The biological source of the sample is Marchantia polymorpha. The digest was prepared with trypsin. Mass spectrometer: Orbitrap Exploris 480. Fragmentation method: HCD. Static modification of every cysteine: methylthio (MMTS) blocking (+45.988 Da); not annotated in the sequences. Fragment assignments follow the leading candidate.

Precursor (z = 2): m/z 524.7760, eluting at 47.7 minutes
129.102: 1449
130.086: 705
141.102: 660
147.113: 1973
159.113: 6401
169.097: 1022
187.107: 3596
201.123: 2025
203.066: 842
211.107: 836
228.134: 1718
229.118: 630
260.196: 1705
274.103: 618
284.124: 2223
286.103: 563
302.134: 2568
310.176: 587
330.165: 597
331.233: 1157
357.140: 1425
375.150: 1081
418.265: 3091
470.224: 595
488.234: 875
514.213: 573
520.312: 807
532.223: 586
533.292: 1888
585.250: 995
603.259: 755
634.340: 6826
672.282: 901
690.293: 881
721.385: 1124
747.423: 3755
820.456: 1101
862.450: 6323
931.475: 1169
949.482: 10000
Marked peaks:
147.113,y1 +K
260.196,y2 +L
331.233,y3 +A
418.265,y4 +S
533.292,y5 +D
634.340,y6 +T
747.423,y7 +I
862.450,y8 +D
949.482,y9 +S
187.107,b2 +VS
302.134,b3 +D
129.102,y1-H2O
130.086,y1-NH3
931.475,y9-H2O
169.097,b2-H2O
284.124,b3-H2O
159.113,a2
201.123,int. DI-CO
203.066,int. SD
229.118,int. DI
274.103,int. DSA
330.165,int. DIT
375.150,int. TDSA
What it could be:
  VSDITDSALK - 99%
Formula: C44H77N11O18
Precursor neutral mass: 1047.537 Da